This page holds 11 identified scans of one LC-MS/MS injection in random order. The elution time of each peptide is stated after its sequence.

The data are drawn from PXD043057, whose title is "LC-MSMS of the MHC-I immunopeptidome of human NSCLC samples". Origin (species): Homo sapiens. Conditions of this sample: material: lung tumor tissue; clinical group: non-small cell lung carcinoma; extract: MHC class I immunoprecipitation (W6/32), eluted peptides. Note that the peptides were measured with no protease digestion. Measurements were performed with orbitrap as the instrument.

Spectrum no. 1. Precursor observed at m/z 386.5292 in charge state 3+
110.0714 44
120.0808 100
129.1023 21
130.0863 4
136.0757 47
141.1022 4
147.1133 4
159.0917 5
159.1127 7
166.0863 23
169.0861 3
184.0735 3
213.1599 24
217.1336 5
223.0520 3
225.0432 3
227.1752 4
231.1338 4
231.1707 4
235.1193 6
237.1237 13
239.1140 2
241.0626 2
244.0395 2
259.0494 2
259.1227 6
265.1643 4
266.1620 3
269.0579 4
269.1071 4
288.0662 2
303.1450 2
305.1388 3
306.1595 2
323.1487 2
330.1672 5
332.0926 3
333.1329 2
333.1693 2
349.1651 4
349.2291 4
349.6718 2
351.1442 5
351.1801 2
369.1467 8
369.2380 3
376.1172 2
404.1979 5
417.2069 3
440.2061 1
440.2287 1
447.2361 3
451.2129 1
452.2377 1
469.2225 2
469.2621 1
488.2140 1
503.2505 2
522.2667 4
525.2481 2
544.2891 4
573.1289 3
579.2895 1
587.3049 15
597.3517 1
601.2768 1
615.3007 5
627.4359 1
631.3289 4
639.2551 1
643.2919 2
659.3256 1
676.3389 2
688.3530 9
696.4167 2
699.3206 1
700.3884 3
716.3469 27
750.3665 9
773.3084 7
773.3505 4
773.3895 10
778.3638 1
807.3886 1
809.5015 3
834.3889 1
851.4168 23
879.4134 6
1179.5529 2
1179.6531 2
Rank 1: TYTRHGYIF
Posterior probability: 99%
Peak assignments: immonium H (110.0714), immonium F (120.0808), immonium Y (136.0757), y1 (166.0863), a2 (237.1237), b5^2 (330.1672), b6-H2O^2 (349.6718), b7^2 (440.2061), y7^2 (447.2361), int(TRHG) (452.2377), b4 (522.2667), precursor^2 (579.2895), a5 (631.3289), b5 (659.3256), a6 (688.3530), b6-NH3 (699.3206), b6 (716.3469), a7 (851.4168), b7 (879.4134)
Elution time: 46.6 minutes

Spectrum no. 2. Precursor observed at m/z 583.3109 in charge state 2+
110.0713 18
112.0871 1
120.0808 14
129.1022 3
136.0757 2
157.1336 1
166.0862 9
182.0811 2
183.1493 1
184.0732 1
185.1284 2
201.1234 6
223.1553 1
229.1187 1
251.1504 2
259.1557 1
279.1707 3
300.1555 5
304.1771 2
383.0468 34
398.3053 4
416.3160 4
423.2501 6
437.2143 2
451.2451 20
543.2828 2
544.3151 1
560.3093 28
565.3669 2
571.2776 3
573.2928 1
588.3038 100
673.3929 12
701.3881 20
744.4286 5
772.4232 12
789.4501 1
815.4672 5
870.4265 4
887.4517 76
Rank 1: RFFHLADLF
Posterior probability: 99%
Peak assignments: immonium H (110.0713), immonium R-NH3 (112.0871), immonium F (120.0808), int(LA-CO) (157.1336), y1 (166.0862), int(LA) (185.1284), int(DL-CO) (201.1234), int(HL-CO) (223.1553), int(DL) (229.1187), int(HL) (251.1504), y2 (279.1707), int(LAD) (300.1555), b2 (304.1771), a3 (423.2501), int(HLAD) (437.2143), b3 (451.2451), y5-H2O (560.3093), b4-NH3 (571.2776), b4 (588.3038), a5 (673.3929), b5 (701.3881), a6 (744.4286), b6 (772.4232), b7-NH3 (870.4265), b7 (887.4517)
Elution time: 79.3 minutes

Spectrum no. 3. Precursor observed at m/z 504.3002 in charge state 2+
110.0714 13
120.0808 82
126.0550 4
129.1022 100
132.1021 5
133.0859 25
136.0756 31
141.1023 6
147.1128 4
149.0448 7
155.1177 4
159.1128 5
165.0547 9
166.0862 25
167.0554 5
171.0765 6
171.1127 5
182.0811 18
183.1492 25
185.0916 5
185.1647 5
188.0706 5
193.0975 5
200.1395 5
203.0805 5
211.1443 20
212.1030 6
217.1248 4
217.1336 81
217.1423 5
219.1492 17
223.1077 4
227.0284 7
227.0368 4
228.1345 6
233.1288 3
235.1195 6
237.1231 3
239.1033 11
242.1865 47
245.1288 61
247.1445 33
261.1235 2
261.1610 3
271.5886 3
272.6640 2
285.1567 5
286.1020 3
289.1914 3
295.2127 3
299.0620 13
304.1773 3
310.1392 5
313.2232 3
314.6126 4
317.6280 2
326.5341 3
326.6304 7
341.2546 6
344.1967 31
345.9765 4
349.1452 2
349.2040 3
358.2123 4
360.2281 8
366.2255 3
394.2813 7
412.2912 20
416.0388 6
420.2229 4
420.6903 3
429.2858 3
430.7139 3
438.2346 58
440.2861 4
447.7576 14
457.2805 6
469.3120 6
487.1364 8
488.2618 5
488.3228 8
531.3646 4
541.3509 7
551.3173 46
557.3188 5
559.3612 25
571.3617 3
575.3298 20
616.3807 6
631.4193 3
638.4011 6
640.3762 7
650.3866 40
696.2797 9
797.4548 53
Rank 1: LPFVLKAGY
Posterior probability: 99%
Peak assignments: immonium F (120.0808), immonium Y (136.0756), y1 (182.0811), a2 (183.1492), b2 (211.1443), y2 (239.1033), y3 (310.1392), int(LKA) (313.2232), int(VLK) (341.2546), int(PFV) (344.1967), b3 (358.2123), int(FVL) (360.2281), int(VLKA) (412.2912), y4-H2O (420.2229), a4 (429.2858), y4 (438.2346), y8^2 (447.7576), b4 (457.2805), int(FVLK) (488.3228), y5 (551.3173), y6 (650.3866), y7 (797.4548)
Elution time: 61.8 minutes

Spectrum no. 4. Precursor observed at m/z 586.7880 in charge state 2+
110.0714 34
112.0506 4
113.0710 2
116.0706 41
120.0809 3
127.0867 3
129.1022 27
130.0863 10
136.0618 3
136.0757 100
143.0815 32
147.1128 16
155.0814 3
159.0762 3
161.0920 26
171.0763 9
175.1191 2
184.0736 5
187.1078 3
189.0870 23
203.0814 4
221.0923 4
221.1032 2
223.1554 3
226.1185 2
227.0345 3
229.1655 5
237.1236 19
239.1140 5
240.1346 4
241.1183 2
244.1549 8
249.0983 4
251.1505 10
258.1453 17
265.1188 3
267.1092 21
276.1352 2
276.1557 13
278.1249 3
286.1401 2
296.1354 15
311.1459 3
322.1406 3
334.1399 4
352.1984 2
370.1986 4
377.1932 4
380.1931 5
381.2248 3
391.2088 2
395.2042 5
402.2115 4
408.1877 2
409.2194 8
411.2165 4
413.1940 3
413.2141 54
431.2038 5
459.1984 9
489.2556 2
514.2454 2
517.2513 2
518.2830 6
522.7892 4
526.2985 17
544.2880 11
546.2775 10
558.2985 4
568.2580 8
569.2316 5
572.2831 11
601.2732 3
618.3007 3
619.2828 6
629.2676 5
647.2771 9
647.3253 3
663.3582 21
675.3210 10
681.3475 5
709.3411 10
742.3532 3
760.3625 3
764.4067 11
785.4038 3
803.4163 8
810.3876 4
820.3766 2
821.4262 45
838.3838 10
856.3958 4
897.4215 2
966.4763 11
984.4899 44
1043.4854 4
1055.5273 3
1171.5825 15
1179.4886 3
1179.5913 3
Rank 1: STYGTHIHEK
Posterior probability: 99%
Peak assignments: immonium H (110.0714), y1-H2O (129.1022), y1-NH3 (130.0863), immonium Y (136.0757), y1 (147.1128), int(GT) (159.0762), a2 (161.0920), b2-H2O (171.0763), b2 (189.0870), int(YG) (221.0923), int(TH-H2O) (221.1032), int(HI-CO) (223.1554), int(TY-CO) (237.1236), int(TH) (239.1140), int(HE-H2O) (249.0983), int(HI) (251.1505), y2-H2O (258.1453), int(TY) (265.1188), int(HE) (267.1092), y2 (276.1557), int(GTH-H2O) (278.1249), int(GTH) (296.1354), int(TYG) (322.1406), b3-H2O (334.1399), int(THI) (352.1984), int(IHE) (380.1931), y3-H2O (395.2042), y7-H2O^2 (402.2115), int(GTHI) (409.2194), y7^2 (411.2165), y3 (413.2141), int(YGTH) (459.1984), int(THIH) (489.2556), int(HIHE) (517.2513), y4 (526.2985), a6 (619.2828), b6-H2O (629.2676), b6 (647.2771), y5 (663.3582), b7-H2O (742.3532), b7 (760.3625), y6 (764.4067), y7-H2O (803.4163), y7 (821.4262), b8 (897.4215), y8-H2O (966.4763), y8 (984.4899)
Elution time: 14.4 minutes

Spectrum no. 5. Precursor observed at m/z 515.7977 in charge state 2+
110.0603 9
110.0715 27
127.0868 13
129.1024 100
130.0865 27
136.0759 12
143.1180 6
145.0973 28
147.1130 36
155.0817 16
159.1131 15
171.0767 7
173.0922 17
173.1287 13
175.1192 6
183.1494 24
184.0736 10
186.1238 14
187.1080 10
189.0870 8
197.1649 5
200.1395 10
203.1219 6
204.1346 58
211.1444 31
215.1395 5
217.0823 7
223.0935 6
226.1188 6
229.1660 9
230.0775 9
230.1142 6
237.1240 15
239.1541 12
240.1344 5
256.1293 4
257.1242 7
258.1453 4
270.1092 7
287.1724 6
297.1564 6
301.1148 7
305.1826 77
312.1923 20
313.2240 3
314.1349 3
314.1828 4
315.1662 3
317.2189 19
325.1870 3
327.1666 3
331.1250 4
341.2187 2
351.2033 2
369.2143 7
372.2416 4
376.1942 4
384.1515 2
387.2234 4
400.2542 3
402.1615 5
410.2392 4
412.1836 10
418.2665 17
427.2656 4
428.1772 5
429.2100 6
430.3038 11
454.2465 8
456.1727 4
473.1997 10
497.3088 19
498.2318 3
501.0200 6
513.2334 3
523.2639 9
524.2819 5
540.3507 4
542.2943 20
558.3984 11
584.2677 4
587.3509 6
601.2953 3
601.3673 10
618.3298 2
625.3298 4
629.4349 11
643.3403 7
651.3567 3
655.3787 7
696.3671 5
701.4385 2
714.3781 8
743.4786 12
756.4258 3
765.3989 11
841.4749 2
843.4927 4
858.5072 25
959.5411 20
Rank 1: ATDNAKIIGK
Posterior probability: 99%
Peak assignments: y1-H2O (129.1024), y1-NH3 (130.0865), a2 (145.0973), y1 (147.1130), b2-H2O (155.0817), b2 (173.0922), y2-H2O (186.1238), y2-NH3 (187.1080), y2 (204.1346), b3-H2O (270.1092), int(DNA) (301.1148), int(AKI) (313.2240), int(NAK) (314.1828), y3 (317.2189), int(TDN) (331.1250), y7^2 (372.2416), b4-H2O (384.1515), b4 (402.1615), int(NAKI) (427.2656), int(DNAK) (429.2100), y4 (430.3038), b5-NH3 (456.1727), b5 (473.1997), y5 (558.3984), b6-NH3 (584.2677), b6 (601.2953), y6 (629.4349), b7-H2O (696.3671), b7 (714.3781), y7 (743.4786), y8-NH3 (841.4749), y8 (858.5072)
Elution time: 19.1 minutes

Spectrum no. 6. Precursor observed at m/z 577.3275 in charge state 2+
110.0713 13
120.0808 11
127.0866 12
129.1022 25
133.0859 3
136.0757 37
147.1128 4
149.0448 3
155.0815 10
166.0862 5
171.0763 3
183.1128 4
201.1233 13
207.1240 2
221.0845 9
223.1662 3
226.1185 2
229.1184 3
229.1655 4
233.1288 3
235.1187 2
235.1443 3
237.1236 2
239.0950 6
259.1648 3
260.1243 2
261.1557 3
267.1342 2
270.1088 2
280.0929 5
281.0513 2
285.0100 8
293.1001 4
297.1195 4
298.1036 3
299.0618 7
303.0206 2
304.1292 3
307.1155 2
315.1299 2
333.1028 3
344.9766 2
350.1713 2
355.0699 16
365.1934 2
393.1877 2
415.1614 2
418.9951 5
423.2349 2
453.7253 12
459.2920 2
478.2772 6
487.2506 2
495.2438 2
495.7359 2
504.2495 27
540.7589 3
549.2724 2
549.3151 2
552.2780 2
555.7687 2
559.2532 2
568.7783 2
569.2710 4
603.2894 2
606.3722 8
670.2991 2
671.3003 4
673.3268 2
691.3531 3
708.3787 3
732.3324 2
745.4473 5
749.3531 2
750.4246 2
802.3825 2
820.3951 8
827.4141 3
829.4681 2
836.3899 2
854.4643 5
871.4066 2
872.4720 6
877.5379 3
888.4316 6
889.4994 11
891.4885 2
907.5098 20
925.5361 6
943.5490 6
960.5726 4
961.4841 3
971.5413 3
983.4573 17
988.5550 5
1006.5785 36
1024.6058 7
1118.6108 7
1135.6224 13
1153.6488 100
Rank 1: EVYRKGRVF
Posterior probability: 99%
Peak assignments: immonium F (120.0808), immonium Y (136.0757), y1 (166.0862), a2 (201.1233), b2 (229.1184), y4 (478.2772), y5 (606.3722), y6-NH3 (745.4473), b7-NH3 (872.4720), b7 (889.4994), y7 (925.5361), b8-NH3 (971.5413), y8 (1024.6058), precursor (1153.6488)
Probable co-eluting peptide: GPYERERTF (2+, m/z 577.78): b2 (155.0815), y2 (267.1342), y3 (423.2349), y4 (552.2780), b5 (603.2894), y5 (708.3787), b6 (732.3324), b7 (888.4316)
Elution time: 26.4 minutes

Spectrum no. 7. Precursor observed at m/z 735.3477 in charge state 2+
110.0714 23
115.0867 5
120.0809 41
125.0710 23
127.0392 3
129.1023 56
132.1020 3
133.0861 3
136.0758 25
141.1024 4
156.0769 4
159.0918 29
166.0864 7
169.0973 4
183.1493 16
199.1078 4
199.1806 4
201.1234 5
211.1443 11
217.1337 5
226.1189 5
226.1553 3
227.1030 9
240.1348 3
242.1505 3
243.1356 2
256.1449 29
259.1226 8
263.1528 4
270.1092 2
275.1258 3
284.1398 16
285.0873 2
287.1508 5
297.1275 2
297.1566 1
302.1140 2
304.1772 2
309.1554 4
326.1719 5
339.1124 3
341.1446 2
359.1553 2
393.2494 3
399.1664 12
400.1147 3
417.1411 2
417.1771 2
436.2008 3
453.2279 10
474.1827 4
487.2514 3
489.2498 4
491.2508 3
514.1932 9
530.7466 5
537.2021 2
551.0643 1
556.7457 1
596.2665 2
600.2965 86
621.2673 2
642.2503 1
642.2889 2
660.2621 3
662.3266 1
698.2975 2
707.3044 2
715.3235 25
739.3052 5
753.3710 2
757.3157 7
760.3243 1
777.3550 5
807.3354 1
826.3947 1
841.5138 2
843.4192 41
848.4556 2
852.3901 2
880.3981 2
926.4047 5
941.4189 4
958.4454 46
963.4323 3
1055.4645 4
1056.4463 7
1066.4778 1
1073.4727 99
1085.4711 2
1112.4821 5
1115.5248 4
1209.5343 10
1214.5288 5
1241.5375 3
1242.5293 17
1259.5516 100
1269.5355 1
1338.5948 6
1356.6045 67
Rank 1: IPWDDKDFRMF
Posterior probability: 99%
Peak assignments: immonium F (120.0809), immonium W (159.0918), y1 (166.0864), a2 (183.1493), b2 (211.1443), int(PW-CO) (256.1449), int(PW) (284.1398), y2 (297.1275), int(WD) (302.1140), int(FR) (304.1772), int(DDK) (359.1553), int(PWD) (399.1664), int(WDD) (417.1411), y3-NH3 (436.2008), y3 (453.2279), int(DDKD) (474.1827), int(PWDD) (514.1932), y4 (600.2965), int(PWDDK) (642.2889), y5-NH3 (698.2975), y5 (715.3235), int(PWDDKD) (757.3157), y6-NH3 (826.3947), y6 (843.4192), b7-H2O (852.3901), y7-NH3 (941.4189), y7 (958.4454), y8-H2O (1055.4645), y8-NH3 (1056.4463), y8 (1073.4727), y9-H2O (1241.5375), y9-NH3 (1242.5293), y9 (1259.5516), y10-H2O (1338.5948), y10 (1356.6045)
Elution time: 70.6 minutes

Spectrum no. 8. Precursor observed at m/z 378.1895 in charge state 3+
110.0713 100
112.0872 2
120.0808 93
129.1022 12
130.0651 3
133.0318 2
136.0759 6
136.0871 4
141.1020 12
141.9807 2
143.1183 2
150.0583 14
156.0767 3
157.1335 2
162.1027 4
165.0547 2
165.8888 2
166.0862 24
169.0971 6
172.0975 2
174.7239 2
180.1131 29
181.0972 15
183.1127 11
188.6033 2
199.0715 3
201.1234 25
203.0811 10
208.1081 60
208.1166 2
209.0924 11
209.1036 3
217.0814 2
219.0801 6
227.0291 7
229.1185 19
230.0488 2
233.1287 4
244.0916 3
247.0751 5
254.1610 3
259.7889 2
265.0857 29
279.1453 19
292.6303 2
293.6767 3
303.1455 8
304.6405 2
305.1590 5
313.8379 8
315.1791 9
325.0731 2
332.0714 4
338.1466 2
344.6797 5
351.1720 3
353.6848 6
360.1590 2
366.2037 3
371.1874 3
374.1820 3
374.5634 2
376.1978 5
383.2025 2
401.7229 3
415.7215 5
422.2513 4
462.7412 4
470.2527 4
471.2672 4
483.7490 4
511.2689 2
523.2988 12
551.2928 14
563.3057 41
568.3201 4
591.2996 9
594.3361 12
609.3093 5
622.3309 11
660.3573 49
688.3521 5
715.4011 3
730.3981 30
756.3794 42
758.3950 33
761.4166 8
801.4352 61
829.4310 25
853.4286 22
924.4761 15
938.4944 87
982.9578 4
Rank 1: [Gln->pyro-Glu]-QPAPPREAHF
Posterior probability: 99%
Peak assignments: immonium H (110.0713), immonium R-NH3 (112.0872), immonium F (120.0808), y1 (166.0862), a2 (181.0972), b2 (209.0924), y2 (303.1455), int(EAH) (338.1466), b4-NH3 (360.1590), b7-H2O^2 (371.1874), y3 (374.1820), int(PRE) (383.2025), int(APPR) (422.2513), y8^2 (462.7412), y9^2 (511.2689), int(PPREA) (551.2928), int(PREAH) (591.2996), int(PPREAH) (688.3521), y6 (756.3794), y7 (853.4286), y8 (924.4761)
Elution time: 27.6 minutes

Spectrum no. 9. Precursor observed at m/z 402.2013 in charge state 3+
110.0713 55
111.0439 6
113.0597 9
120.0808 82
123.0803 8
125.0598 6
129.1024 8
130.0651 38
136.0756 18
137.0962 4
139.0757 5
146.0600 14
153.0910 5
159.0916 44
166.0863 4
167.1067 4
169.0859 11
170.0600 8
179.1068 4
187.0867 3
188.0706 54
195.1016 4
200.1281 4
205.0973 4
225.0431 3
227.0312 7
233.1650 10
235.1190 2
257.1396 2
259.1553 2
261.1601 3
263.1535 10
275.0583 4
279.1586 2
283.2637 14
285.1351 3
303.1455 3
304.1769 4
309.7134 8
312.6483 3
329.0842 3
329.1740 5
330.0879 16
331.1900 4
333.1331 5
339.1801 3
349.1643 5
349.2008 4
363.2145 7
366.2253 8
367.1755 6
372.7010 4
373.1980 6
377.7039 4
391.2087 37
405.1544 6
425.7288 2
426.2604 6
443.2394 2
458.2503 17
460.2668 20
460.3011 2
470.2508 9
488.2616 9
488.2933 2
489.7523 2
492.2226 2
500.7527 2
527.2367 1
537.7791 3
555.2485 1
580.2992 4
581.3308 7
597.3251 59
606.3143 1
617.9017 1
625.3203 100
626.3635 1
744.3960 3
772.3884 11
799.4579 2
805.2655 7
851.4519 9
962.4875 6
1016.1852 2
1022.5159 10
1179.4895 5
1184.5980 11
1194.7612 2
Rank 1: RFSPHFLDW
Posterior probability: 99%
Peak assignments: immonium H (110.0713), immonium F (120.0808), immonium W (159.0916), y1-H2O (187.0867), y1 (205.0973), int(FL-CO) (233.1650), int(PH) (235.1190), int(HF-CO) (257.1396), int(FL) (261.1601), int(HF) (285.1351), b2 (304.1769), a3 (363.2145), b3-H2O (373.1980), b3 (391.2087), b7^2 (443.2394), a4 (460.2668), b4-H2O (470.2508), b4 (488.2616), b8^2 (500.7527), a5 (597.3251), b5 (625.3203), a6 (744.3960), b6 (772.3884)
Elution time: 70.6 minutes

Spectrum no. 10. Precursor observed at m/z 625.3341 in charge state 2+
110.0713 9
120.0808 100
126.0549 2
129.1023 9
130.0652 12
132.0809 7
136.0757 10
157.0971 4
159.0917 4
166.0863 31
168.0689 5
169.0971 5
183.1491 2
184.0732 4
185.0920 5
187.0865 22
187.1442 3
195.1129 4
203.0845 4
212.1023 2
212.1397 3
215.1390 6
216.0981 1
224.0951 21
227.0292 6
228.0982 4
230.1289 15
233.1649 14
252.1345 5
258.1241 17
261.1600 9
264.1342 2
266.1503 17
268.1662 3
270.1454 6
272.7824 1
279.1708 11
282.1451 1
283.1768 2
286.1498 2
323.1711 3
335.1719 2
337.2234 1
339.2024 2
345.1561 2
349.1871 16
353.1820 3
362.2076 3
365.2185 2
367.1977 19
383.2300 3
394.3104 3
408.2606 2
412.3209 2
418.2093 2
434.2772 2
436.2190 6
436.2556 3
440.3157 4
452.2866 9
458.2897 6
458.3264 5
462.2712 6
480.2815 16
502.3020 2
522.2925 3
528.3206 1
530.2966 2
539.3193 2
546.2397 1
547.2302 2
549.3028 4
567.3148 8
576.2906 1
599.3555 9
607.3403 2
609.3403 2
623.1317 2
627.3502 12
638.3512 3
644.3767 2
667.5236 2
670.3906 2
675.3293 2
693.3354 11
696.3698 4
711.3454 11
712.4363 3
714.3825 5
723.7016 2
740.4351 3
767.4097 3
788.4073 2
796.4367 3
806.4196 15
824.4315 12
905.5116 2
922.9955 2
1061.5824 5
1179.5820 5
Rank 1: AWSPPATLFLF
Posterior probability: 99%
Peak assignments: immonium F (120.0808), immonium W (159.0917), y1 (166.0863), a2 (230.1289), int(PAT-H2O) (252.1345), b2 (258.1241), y2-H2O (261.1600), int(SPP-H2O) (264.1342), int(PPA) (266.1503), int(PAT) (270.1454), y2 (279.1708), int(SPP) (282.1451), b3 (345.1561), int(SPPA) (353.1820), int(TLF) (362.2076), int(PPAT) (367.1977), int(PATL) (383.2300), int(PPATL) (480.2815), int(PATLF) (530.2966), y4 (539.3193), int(PPATLF) (627.3502), b7-H2O (693.3354), b7 (711.3454), a8 (796.4367), b8-H2O (806.4196), b8 (824.4315), y8 (905.5116)
Elution time: 100.5 minutes

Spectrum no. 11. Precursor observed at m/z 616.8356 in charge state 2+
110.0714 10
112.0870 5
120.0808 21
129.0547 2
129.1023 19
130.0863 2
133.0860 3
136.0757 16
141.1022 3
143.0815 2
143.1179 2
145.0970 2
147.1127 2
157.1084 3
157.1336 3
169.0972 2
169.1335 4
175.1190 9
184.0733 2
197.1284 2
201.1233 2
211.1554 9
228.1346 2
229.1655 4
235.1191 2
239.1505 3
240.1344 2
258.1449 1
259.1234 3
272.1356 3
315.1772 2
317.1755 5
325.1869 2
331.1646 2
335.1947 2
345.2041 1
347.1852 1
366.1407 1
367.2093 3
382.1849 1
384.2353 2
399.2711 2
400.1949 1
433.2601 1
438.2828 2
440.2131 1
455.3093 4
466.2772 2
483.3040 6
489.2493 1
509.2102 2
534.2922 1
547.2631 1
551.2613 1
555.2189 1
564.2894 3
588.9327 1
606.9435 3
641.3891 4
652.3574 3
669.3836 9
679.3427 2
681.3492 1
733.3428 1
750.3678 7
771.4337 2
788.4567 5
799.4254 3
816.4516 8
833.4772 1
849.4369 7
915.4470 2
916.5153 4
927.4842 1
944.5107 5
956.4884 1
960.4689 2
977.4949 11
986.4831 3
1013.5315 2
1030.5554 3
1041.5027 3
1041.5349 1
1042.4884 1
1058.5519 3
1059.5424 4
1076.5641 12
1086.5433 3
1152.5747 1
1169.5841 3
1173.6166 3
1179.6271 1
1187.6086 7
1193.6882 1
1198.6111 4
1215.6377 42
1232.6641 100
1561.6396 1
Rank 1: RVQVWFQNR
Posterior probability: 99%
Peak assignments: immonium R-NH3 (112.0870), immonium F (120.0808), y1-H2O (157.1084), y1 (175.1190), b2-NH3 (239.1505), y2-NH3 (272.1356), b5^2 (335.1947), b3-NH3 (367.2093), b3 (384.2353), y3-NH3 (400.1949), a4 (455.3093), b4-NH3 (466.2772), b4 (483.3040), y7^2 (489.2493), y4-NH3 (547.2631), y4 (564.2894), a5 (641.3891), b5-NH3 (652.3574), b5 (669.3836), y5-NH3 (733.3428), y5 (750.3678), a6 (788.4567), b6-NH3 (799.4254), b6 (816.4516), y6 (849.4369), a7 (916.5153), b7-NH3 (927.4842), b7 (944.5107), y7-NH3 (960.4689), y7 (977.4949), a8 (1030.5554), b8-NH3 (1041.5349), b8 (1058.5519), y8-NH3 (1059.5424), y8 (1076.5641), precursor (1232.6641)
Elution time: 45.0 minutes